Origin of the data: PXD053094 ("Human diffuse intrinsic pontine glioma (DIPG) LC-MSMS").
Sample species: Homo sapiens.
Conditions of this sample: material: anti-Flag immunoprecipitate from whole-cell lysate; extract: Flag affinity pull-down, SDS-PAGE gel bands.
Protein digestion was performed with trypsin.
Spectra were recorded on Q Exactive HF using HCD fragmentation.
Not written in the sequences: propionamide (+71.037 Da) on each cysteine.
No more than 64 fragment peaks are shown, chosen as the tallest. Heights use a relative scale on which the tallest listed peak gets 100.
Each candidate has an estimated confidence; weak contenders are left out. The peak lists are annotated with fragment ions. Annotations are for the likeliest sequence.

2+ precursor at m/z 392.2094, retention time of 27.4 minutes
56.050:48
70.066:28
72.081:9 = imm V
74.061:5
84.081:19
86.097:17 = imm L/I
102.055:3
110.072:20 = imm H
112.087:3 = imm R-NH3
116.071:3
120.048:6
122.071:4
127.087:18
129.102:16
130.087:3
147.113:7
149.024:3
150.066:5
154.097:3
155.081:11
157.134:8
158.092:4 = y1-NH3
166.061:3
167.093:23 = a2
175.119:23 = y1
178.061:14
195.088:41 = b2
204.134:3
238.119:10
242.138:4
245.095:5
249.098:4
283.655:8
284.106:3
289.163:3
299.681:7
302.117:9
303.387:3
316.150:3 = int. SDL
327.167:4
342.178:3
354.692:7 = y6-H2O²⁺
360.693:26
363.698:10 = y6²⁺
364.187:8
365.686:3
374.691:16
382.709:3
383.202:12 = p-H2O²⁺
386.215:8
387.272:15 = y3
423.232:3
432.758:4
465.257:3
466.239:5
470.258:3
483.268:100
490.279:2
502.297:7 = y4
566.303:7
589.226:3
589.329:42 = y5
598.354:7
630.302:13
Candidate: GHSDLVR (very high, 99%)
Precursor error: +1.0 ppm | Share of listed intensity explained: 33% | Protein match: Ribosome biogenesis protein BOP1 (BOP1, Q14137) | Taxon: Homo sapiens | Measured neutral mass: 782.404 Da